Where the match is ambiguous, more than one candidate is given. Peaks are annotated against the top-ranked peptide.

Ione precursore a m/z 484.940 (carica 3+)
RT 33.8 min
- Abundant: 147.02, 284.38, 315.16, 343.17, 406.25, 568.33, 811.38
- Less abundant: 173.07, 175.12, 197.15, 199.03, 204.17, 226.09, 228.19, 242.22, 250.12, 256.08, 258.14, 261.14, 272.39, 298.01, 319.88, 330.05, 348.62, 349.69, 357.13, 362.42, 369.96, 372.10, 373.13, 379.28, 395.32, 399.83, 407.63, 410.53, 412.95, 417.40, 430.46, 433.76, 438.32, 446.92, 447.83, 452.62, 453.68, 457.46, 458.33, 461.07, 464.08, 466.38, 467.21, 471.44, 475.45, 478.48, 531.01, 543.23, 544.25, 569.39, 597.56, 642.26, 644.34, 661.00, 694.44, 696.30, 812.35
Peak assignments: y8 811.38, y5 568.33, y3 343.17, y1 147.02, y8 2+ 406.25, b3 315.16, b8 2+ 407.63, y7 2+ 348.62, b5 543.23, y7 696.30, b6 642.26, b7 2+ 379.28, y8 M+1 812.35, y9-H2O 2+ or y13 3+ 446.92, y5 M+1 569.39, y2-H2O 228.19
Best hit: DAKDLVDGAPKPVK (prob. 99%)
Monoisotopic mass: 1451.7984 Da | Share of listed intensity explained: 32% | Species: Filifactor alocis | Observed mass: 1451.798 Da | Order not fixed by the main ion series: D1-K3, D4-L5, P10-K11, P12-V13

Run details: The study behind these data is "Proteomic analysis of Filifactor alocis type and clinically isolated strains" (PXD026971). The material is from Filifactor alocis. The sample: material: cells; medium: fastidious anaerobe agar; time: 3 days; extract: tryptic digest (PreOmics iST). enzyme=trypsin. For these measurements the instrument was Orbitrap Fusion and fragmentation was done by HCD. Fragment masses are of low resolution, good to about 0.5 m/z.